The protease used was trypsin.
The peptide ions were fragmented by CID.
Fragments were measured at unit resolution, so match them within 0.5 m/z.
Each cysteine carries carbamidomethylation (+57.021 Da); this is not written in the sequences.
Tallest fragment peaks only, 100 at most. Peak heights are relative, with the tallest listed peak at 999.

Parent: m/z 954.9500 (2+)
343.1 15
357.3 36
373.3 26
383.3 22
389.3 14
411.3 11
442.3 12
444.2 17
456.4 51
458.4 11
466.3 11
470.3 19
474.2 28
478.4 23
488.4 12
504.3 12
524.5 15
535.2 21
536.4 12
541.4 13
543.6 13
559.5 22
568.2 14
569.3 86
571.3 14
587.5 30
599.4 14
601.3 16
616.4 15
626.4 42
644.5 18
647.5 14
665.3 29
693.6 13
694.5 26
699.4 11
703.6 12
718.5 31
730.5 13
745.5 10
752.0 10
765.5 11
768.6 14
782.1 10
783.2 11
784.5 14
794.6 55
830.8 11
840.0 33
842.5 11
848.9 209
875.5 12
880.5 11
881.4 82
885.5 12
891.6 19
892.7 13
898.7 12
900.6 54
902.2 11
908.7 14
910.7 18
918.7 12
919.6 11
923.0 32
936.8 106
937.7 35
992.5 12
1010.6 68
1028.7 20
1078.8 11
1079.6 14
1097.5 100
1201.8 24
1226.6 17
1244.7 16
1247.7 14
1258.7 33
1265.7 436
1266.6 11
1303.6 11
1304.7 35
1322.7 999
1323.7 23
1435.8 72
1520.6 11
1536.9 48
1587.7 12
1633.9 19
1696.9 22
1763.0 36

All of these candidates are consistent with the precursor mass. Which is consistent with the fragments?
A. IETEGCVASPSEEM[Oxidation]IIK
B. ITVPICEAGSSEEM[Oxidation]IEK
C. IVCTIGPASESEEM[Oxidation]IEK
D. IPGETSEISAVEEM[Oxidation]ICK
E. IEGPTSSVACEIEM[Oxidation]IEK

The answer is IVCTIGPASESEEM[Oxidation]IEK, option C. Matched b and y ions by option: 6 for A, 14 for B, 25 for C, 3 for D and 10 for E.

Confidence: firm
Ion assignments: 373.3 is b3, 456.4 is b4-H2O, 474.2 is b4, 559.5 is a5, 569.3 is b5-H2O, 587.5 is b5, 626.4 is b6-H2O, 665.3 is y5, 718.5 is y13++, 840.0 is y15-H2O++, 848.9 is y15++, 881.4 is y7, 1097.5 is y9, 1265.7 is y11, 1266.6 is y11 M+1, 1304.7 is y12-H2O, 1322.7 is y12, 1323.7 is y12 M+1, 1435.8 is y13, 1536.9 is y14, 1696.9 is y15, 1763.0 is b16